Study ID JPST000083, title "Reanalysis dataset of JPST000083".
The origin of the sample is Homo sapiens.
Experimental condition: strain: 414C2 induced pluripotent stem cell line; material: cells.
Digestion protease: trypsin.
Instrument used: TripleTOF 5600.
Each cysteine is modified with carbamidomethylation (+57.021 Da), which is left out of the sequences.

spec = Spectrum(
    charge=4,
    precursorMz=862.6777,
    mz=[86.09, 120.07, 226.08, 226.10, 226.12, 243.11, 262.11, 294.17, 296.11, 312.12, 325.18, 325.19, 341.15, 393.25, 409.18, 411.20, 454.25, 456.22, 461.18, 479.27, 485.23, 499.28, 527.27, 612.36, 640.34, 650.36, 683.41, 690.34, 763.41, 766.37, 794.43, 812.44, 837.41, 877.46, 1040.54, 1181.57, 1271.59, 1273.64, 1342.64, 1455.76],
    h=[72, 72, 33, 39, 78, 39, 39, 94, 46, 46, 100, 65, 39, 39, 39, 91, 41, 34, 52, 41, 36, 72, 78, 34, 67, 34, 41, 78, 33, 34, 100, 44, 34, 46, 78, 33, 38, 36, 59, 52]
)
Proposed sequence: NQSVFNFCAIPQVMAIATLAACYNNQQVFK (60%)
Observed mass: 3446.682 Da
Peak annotations: 226.08 [b2-NH3]; 243.11 [b2]; 325.19 [y5²⁺]; 393.25 [y3]; 411.20 [b4-H2O]; 690.34 [b6]; 763.41 [y6]; 837.41 [b7]; 877.46 [y7]; 1040.54 [y8]; 1181.57 [b10]; 1271.59 [y10]; 1342.64 [y11]